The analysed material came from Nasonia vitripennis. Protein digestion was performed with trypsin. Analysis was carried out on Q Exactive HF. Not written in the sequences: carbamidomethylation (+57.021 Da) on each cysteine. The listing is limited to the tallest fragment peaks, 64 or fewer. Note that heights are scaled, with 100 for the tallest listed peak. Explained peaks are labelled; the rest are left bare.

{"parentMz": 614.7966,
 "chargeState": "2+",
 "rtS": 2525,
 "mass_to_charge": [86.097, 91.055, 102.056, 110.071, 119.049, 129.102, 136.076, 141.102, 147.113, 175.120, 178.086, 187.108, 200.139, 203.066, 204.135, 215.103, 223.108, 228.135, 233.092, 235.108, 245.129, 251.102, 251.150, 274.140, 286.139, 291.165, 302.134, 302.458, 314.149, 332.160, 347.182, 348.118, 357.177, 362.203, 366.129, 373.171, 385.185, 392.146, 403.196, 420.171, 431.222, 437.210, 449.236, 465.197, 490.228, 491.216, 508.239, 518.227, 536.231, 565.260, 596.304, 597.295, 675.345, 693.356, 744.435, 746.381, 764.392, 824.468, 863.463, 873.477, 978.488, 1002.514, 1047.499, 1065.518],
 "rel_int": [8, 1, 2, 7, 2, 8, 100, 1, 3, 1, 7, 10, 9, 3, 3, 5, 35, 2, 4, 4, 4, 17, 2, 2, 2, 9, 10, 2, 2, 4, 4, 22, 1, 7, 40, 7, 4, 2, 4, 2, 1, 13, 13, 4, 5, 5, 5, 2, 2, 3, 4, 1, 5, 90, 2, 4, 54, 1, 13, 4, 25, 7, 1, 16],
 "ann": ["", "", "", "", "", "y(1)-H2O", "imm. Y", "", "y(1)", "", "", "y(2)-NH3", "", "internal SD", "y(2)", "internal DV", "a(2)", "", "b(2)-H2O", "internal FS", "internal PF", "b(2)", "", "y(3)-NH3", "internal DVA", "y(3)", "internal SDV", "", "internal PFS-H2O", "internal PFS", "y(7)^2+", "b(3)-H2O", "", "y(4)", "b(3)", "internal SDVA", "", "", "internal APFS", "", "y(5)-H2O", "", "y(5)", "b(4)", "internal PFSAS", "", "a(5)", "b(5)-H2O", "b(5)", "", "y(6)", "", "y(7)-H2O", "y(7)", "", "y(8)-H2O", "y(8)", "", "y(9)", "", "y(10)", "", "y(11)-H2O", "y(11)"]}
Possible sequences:
* YSDVAPFSASGK	99%
Modified residues: none | Molecular formula: C55H81N13O19 | Error: +1.2 ppm | Share of listed intensity explained: 86% | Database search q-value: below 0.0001 | Source protein: Trifunctional purine biosynthetic protein adenosine-3 (A0A7M7G3M4) | Protein's organism: Nasonia vitripennis | Residues the ladder does not order: none